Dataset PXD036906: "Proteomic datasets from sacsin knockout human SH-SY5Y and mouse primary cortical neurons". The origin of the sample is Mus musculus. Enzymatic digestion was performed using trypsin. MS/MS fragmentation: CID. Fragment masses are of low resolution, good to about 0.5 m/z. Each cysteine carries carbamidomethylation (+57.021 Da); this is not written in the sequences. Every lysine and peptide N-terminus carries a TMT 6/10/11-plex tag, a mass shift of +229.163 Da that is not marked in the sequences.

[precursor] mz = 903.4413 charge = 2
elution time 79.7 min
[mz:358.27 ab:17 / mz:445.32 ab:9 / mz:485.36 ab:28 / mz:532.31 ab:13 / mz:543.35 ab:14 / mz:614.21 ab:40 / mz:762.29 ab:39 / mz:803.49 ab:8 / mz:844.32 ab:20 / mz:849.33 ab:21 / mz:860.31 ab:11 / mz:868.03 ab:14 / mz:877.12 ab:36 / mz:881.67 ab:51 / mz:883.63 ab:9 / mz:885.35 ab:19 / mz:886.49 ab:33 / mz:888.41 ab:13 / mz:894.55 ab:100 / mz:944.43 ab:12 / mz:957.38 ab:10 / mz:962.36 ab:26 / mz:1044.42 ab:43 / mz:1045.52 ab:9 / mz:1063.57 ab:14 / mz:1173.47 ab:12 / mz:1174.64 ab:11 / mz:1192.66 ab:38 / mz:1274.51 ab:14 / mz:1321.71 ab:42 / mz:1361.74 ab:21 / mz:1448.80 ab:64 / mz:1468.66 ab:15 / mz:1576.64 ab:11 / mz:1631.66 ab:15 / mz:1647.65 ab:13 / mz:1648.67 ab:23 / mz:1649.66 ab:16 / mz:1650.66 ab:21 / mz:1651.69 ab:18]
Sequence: QSSTESITEEFYR (0.99)
Chemical formula: C75[13C]4H121N18[15N]O29
Calculated mass: 1804.8682 Da
Cleavages seen: 12 of 12
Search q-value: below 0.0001
Precursor neutral mass: 1804.868 Da
Assignments: parent-H2O++ at 894.55; y12 at 1448.80; y8 at 1044.42; b10 at 1321.71; y4 at 614.21; b5 at 762.29; b9 at 1192.66; y3 at 485.36; b7 at 962.36; b6 at 849.33; y11 at 1361.74; y6 at 844.32; b1 at 358.27; b12 at 1631.66; b11 at 1468.66; b8 at 1063.57; y10 at 1274.51; b3 at 532.31; b7-H2O at 944.43; y9 at 1173.47; y7 at 957.38; b2 at 445.32